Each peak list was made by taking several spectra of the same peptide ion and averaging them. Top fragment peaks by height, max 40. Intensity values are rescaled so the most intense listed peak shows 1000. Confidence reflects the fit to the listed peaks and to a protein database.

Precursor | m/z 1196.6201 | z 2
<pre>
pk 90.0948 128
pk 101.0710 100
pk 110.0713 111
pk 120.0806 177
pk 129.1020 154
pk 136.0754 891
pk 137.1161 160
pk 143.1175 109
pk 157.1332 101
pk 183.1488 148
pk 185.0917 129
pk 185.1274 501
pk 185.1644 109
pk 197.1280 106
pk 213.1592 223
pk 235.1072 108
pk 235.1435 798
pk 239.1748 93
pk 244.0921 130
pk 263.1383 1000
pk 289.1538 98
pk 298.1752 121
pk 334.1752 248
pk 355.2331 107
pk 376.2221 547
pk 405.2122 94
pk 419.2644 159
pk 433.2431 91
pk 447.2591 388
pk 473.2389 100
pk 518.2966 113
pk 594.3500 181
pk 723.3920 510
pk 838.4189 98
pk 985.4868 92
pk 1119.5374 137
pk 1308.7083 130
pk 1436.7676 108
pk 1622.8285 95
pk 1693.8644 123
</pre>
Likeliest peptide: Y(cam)VLAVAADQLPLFDELC(cam)K(cam)R(cam)
Match confidence: doubtful, 35%
Competing matches: Y(cam)VLAVAADQLPLFD(cam)ELC(cam)KR(cam) [doubtful, 10%]; Y(cam)VLAVAADQLPLFDE(cam)LC(cam)KR(cam) [doubtful, 5%]; Y(cam)VLAVAAD(cam)QLPLFDELC(cam)KR(cam) [doubtful, 5%]
The site of the modification is ambiguous.
Interpreted peaks for the first candidate:
433.2431: b3
101.0710: immonium Q
120.0806: immonium F
136.0754: immonium Y

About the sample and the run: Organism of origin: Escherichia coli. Method used for fragmentation: HCD.